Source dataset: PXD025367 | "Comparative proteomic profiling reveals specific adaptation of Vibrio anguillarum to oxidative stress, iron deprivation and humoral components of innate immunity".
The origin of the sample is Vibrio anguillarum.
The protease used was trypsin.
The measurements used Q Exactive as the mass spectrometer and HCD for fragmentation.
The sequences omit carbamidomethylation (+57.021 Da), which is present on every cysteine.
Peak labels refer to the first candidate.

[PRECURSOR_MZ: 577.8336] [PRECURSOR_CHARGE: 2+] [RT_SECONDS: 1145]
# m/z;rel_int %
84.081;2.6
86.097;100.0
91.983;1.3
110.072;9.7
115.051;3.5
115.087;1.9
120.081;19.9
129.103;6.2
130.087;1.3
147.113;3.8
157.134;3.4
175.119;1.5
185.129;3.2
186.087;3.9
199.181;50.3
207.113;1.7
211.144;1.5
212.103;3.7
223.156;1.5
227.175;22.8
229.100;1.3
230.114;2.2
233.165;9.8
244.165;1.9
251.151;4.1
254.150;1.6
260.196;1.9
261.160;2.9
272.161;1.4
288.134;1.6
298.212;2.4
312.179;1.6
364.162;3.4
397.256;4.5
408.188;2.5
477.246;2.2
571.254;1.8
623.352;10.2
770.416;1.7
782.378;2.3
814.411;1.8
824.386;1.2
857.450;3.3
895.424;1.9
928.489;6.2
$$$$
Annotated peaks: immonium K-NH3 84.081, immonium L/I 86.097, immonium H 110.072, immonium F 120.081, y1-H2O 129.103, y1-NH3 130.087, y1 147.113, internal-LA-CO 157.134, internal-LA 185.129, a2 199.181, internal-HL-CO 223.156, b2 227.175, internal-HL 251.151, internal-LAS-H2O 254.150, y2 260.196, internal-LAS 272.161, b3 298.212, y5++ 312.179, internal-PEH 364.162, y3 397.256, internal-PEHL 477.246, y5 623.352, y6 770.416, y7 857.450, y8 928.489
Sequences that fit:
  ILASFPEHLK (0.99)
PTMs: none; Elemental formula: C55H87N13O14; Calculated mass: 1153.6495 Da; Observed mass: 1153.653 Da; Residues whose order the peaks leave open: P6-E7